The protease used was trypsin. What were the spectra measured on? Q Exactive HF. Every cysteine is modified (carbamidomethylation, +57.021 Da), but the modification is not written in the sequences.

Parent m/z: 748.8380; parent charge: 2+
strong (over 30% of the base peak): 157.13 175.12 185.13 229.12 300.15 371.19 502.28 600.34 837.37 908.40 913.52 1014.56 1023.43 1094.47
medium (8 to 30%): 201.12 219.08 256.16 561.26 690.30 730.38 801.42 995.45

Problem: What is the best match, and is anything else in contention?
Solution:
#1 AIAM(ox)ADAFEAEEGR [99%]

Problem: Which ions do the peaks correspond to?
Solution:
  1094.47 y10
  175.12 y1
  837.37 y7
  1023.43 y9
  185.13 b2
  157.13 a2
  908.40 y8
  256.16 b3
  219.08 internal AM(ox)
  561.26 y5
  690.30 y6
Another precursor seems to contribute: DLAAITGQKPQVTR [z=2] - b2 229.12, b3 300.15, b4 371.19, y5 600.34, y8 913.52, y9 1014.56